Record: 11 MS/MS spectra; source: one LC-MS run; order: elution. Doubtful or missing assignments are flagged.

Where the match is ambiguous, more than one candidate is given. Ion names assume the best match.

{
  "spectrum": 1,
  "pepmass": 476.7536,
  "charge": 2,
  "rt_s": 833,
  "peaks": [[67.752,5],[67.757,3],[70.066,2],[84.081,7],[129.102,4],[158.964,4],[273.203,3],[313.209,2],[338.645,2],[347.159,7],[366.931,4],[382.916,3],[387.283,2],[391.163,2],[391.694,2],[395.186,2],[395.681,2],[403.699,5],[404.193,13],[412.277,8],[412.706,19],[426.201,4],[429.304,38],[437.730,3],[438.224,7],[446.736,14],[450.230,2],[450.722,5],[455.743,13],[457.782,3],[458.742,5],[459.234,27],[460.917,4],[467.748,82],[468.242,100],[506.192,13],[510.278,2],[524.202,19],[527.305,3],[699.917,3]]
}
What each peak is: -
Rank 1: not identified

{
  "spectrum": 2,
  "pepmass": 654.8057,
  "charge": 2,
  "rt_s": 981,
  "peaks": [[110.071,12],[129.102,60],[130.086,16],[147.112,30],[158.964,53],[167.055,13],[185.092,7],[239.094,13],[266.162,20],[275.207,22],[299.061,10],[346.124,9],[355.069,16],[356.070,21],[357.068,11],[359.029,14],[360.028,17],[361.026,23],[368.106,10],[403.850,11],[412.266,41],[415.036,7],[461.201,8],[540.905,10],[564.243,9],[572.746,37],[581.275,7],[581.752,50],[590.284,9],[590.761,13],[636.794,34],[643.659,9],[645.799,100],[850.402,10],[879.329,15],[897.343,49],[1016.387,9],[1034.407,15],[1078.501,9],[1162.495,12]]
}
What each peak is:
147.112  y1 +K
275.207  y2 +K
412.266  y3 +H
850.402  y7
590.284  y10^2+ +TDI
346.124  b3 +ETD
897.343  b8
1034.407  b9 +H
1162.495  b10 +K
581.752  b10^2+
129.102  y1-H2O
130.086  y1-NH3
581.275  y10-H2O^2+
879.329  b8-H2O
1016.387  b9-H2O
572.746  b10-H2O^2+
645.799  precursor-H2O^2+
266.162  internal-HK
110.071  immonium H
Rank 1: ETDITEADHKK, carrying a sodium ion in place of a proton (+21.982 Da) at an undetermined site
Chance of being right: 90%

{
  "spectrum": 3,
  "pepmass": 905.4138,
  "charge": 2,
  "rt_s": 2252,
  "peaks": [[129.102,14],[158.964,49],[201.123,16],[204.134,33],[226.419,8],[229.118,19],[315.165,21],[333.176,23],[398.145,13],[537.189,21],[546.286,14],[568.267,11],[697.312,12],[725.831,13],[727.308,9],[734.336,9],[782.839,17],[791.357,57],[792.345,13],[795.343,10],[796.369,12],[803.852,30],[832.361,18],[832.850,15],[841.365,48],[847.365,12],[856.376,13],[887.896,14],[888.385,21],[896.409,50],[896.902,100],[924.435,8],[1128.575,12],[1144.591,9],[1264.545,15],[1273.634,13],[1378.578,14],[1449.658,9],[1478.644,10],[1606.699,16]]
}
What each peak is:
204.134  y2 +GK
333.176  y3 +E
546.286  y5 +NV
1144.591  y10
1273.634  y11 +E
734.336  y13^2+ +GD(+21.98)
791.357  y14^2+ +N
229.118  b2 +VE
537.189  b5 +NGD(+21.98)
1264.545  b11
1378.578  b12 +N
1606.699  b14 +VE
803.852  b14^2+
832.361  b15^2+ +G
129.102  y1-H2O
697.312  y12-NH3^2+
1449.658  y13-H2O
782.839  y14-NH3^2+
847.365  y15-NH3^2+
795.343  b14-NH3^2+
201.123  a2
315.165  a3
896.409  precursor-H2O^2+
896.902  precursor-NH3^2+
Rank 1: VENGDENKQVENVEGK plus a sodium ion in place of a proton (+21.982 Da), site not determined
Chance of being right: 90%

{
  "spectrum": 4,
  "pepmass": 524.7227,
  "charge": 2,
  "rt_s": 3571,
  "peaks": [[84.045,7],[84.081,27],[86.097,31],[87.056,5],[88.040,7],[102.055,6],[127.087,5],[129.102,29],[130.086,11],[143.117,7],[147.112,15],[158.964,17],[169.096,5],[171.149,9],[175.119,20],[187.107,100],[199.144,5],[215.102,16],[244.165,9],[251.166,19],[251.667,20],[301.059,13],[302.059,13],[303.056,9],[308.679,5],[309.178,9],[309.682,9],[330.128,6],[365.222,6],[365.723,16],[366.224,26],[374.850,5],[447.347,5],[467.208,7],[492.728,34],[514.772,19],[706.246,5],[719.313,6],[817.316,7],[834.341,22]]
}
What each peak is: -
Rank 1: no reliable match

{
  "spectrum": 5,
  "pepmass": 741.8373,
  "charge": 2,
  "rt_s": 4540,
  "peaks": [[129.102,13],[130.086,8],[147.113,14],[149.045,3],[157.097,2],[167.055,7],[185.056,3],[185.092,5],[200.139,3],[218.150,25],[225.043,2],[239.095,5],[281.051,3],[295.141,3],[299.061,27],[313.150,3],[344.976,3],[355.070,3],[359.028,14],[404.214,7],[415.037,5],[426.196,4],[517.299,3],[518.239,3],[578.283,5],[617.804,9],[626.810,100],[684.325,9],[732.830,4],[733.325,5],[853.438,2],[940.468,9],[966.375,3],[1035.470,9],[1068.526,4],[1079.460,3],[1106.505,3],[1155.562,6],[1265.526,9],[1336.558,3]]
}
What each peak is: -
Rank 1: no confident match

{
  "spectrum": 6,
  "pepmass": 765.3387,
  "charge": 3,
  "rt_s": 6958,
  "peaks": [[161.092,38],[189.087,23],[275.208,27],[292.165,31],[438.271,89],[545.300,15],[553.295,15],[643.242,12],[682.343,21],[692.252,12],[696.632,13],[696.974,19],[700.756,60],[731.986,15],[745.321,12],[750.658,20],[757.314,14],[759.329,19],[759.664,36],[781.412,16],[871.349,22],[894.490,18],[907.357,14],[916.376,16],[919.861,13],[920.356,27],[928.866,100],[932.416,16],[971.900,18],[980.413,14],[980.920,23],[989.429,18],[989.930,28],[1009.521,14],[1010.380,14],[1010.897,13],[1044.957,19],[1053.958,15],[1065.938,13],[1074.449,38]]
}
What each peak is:
275.208  y2 +KK
438.271  y3 +Y
553.295  y4 +D
682.343  y5 +E
781.412  y6 +V
894.490  y7 +L
1009.521  y8 +D
932.416  y15^2+
989.429  y16^2+ +N
189.087  b2 +TS
1074.449  b18^2+
980.413  y16-H2O^2+
980.920  y16-NH3^2+
1044.957  y17-NH3^2+
1065.938  b18-NH3^2+
161.092  a2
759.329  precursor-H2O^3+
759.664  precursor-NH3^3+
292.165  internal-YK
989.930  y16^2+ M+1
Rank 1: TSQNSELNNMQDLVEDYKK with a potassium ion in place of a proton (+37.956 Da) (unlocalised)
Chance of being right: 90%
Protein match: Keratin, type II cytoskeletal 2 epidermal (KRT2, P35908)

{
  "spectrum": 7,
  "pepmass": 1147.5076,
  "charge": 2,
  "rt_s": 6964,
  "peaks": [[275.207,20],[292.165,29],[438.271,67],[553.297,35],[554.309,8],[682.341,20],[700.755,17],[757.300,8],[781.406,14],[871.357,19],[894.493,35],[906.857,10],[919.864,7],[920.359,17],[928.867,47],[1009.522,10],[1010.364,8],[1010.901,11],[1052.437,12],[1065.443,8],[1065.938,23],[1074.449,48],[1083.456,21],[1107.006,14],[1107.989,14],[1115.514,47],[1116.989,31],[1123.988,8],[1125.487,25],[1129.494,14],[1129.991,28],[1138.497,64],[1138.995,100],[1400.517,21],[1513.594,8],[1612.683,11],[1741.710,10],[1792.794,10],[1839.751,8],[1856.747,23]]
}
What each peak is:
275.207  y2 +KK
438.271  y3 +Y
553.297  y4 +D
682.341  y5 +E
781.406  y6 +V
894.493  y7 +L
1009.522  y8 +D
1400.517  b12
1513.594  b13 +L
1612.683  b14 +V
1741.710  b15 +E
1856.747  b16 +D
1074.449  b18^2+ +YK
1065.443  b18-H2O^2+
1065.938  b18-NH3^2+
1138.497  precursor-H2O^2+
1138.995  precursor-NH3^2+
292.165  internal-YK
Rank 1: TSQNSELNNMQDLVEDYKK + a potassium ion in place of a proton (+37.956 Da) (site open)
Chance of being right: 40%

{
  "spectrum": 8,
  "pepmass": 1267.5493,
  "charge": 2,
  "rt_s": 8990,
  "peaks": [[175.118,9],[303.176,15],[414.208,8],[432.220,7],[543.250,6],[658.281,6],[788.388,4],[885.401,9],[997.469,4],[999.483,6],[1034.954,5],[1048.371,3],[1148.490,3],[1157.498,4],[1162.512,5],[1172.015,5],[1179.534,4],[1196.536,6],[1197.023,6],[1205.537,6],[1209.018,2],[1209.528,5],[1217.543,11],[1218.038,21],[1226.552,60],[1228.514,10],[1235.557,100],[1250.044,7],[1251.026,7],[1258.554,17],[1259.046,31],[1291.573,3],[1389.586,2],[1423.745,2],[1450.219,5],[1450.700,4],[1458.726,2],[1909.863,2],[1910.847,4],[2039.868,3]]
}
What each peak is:
175.118  y1 +R
303.176  y2 +Q
432.220  y3 +E
788.388  y6 +LNE
999.483  y8 +PN
1048.371  b8
414.208  y3-H2O
543.250  y4-H2O
658.281  y5-NH3
885.401  y7-NH3
Rank 1: EQQNAFYEILNM(+15.99)PNLNEEQR, carrying a calcium ion in place of two protons (+37.947 Da) at an undetermined site
Chance of being right: 40%

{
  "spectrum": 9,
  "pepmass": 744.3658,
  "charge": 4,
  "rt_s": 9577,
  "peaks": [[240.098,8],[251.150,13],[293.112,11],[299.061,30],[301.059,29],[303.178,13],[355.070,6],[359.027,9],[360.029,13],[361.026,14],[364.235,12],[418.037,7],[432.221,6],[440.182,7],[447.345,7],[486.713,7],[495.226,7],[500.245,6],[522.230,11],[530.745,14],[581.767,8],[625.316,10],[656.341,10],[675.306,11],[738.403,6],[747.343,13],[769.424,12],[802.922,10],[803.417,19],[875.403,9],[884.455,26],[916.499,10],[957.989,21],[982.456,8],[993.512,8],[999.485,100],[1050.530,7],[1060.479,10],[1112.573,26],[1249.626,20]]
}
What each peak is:
303.178  y2 +QR
432.221  y3 +E
675.306  y5 +NE
999.485  y8 +PNL
500.245  y8^2+
1112.573  y9 +L
1249.626  y10 +H
625.316  y10^2+
738.403  y12^2+ +IL
802.922  y13^2+ +E
884.455  y14^2+ +Y
957.989  y15^2+ +F
993.512  y16^2+ +A
1050.530  y17^2+ +N
495.226  b7^2+
1060.479  b8 +A
530.745  b8^2+
982.456  y8-NH3
486.713  b7-NH3^2+
522.230  b8-NH3^2+
251.150  internal-LH
293.112  internal-YE
364.235  internal-ILH
440.182  internal-FYE
803.417  y13^2+ M+1
Rank 1: FNK(+100.02)EQQNAFYEILHLPNLNEEQR
Chance of being right: 75%

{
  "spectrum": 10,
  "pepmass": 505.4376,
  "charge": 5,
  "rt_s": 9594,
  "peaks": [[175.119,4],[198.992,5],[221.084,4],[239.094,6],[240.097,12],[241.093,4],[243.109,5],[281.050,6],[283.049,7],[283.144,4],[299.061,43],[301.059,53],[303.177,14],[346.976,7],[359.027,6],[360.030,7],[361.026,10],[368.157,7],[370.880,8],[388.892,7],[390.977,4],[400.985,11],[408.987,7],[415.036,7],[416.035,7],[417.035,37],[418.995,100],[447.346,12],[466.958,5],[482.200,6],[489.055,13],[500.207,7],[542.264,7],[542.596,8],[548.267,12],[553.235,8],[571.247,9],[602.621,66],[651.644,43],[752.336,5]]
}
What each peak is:
175.119  y1 +R
303.177  y2 +Q
548.267  y13^3+
602.621  y14^3+ +Y
651.644  y15^3+ +F
500.207  b4
571.247  b5 +A
240.097  b2-H2O
368.157  b3-H2O
482.200  b4-H2O
553.235  b5-H2O
Rank 1: EQQNAFYEILHLPNLNEEQR and a calcium ion in place of two protons (+37.947 Da), position not fixed by the fragments
Chance of being right: 40%

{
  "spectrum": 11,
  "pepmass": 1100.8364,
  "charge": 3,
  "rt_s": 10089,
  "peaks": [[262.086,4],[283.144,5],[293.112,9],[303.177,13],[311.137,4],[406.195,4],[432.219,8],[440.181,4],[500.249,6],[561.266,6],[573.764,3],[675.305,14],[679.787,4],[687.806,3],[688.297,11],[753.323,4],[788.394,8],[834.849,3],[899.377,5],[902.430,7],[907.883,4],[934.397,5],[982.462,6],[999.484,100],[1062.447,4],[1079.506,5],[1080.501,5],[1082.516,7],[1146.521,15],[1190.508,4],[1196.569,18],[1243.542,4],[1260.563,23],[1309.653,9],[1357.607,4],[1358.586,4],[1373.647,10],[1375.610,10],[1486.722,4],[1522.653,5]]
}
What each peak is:
303.177  y2 +QR
432.219  y3 +E
561.266  y4 +E
675.305  y5 +N
788.394  y6 +L
902.430  y7 +N
999.484  y8 +P
500.249  y8^2+
1146.521  y9 +M(+15.99)
573.764  y9^2+
1260.563  y10 +N
1373.647  y11 +L
1486.722  y12 +I
934.397  b8
1062.447  b9 +Q
1190.508  b10 +Q
688.297  b12^2+ +NA
1522.653  b13 +F
907.883  b15^2+ +YE
982.462  y8-NH3
1082.516  y9-CH4SO
1196.569  y10-CH4SO
1243.542  y10-NH3
1309.653  y11-CH4SO
679.787  b12-NH3^2+
753.323  b13-NH3^2+
834.849  b14-NH3^2+
899.377  b15-NH3^2+
1079.506  precursor-CH4SO^3+
262.086  internal-NM(+15.99)
283.144  internal-FY-CO
293.112  internal-YE
311.137  internal-FY
406.195  internal-YEI
440.181  internal-FYE
Rank 1: ADNNFN(+0.98)KEQQNAFYEILNM(+15.99)PNLNEEQR
Chance of being right: 30%
Alternative assignments: ADNN(+0.98)FNKEQQNAFYEILNM(+15.99)PNLNEEQR (prob. 30%); ADN(+0.98)NFNKEQQNAFYEILNM(+15.99)PNLNEEQR (prob. 30%)
Positional isomers that this scan does not fully resolve.
Protein match: Immunoglobulin G-binding protein A (spa, P38507)

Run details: Sample organism: Arabidopsis thaliana. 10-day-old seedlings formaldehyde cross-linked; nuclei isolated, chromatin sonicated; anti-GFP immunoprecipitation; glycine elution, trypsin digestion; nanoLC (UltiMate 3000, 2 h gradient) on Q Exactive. Digested with trypsin. Measured on Q Exactive (HCD).